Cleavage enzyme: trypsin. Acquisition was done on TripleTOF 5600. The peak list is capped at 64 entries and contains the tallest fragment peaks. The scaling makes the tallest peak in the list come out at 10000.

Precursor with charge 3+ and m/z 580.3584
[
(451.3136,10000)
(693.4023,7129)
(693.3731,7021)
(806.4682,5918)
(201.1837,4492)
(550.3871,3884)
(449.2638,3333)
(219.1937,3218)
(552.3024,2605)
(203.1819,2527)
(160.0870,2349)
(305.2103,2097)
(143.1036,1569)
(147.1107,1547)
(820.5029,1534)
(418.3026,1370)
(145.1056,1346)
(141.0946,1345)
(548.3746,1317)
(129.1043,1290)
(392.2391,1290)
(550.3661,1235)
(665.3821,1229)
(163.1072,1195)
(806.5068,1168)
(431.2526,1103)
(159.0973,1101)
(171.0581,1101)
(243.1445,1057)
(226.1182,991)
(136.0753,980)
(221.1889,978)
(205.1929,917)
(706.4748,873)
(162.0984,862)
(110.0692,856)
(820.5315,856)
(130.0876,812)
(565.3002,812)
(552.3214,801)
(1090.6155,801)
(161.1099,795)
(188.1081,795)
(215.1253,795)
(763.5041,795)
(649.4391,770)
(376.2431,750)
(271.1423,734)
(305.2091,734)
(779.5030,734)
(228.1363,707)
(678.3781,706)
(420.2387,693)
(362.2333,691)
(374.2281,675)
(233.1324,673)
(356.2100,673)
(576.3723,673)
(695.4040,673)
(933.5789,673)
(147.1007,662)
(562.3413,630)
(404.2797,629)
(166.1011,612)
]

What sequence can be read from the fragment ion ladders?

Since the precursor at m/z 580.3584 has charge 3+, its neutral mass is 1738.053 Da.

Take water plus a proton (19.018) as the start and read the y series from the C-terminus:
y1 451.3136: +432.2958 = K(+304.21)
y2 550.3871: +99.0735 = V
y? 706.4748: +156.0877 = perhaps R, or G + V (order unknown)
y? 763.5041: +57.0293 = G
y? 820.5315: +57.0274 = G
From the final y ion to the whole peptide (MH+): 918.53 = a gap of unknown composition

Take a proton (1.007) as the start and read the b series from the N-terminus:
b1 392.2391: +391.2318 = S with the terminal +304.21
b2 449.2638: +57.0247 = G
b4 693.4023: +244.1385 = perhaps F + P, or L/I + M (order unknown)
b5 806.4682: +113.0659 = L/I
b? 1090.6155: +284.1473 = perhaps F + H, or Q + R (order unknown)
From the last b ion up to MH+ less water: 630.43 = a gap of unknown composition

The complement of y 820.5315 lies 113.07 from b 806.4682: L/I
The complement of y 706.4748 lies 57.02 from b 1090.6155: G
The complement of y 550.3871 lies 99.07 from b 1090.6155: V

Together the steps give [iTRAQ8plex]-SG<gap 244.1385>LLGGGVVK[iTRAQ8plex], with each open stretch written as its mass. L stands for leucine or isoleucine, which have the same mass.

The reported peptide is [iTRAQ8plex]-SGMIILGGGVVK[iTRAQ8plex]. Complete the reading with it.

The gap of 244.1385 is MI, calculated 244.125.
Its calculated mass is 1738.064 Da, and the precursor gives 1738.053.

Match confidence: 99%
Ions assigned: 305.21 tag ion, 392.24 b1, 431.25 b2-H2O, 449.26 b2, 451.31 y1, 550.39 y2, 552.30 a3, 693.40 b4, 706.47 y4, 763.50 y5, 806.47 b5, 820.53 y6, 1090.62 b9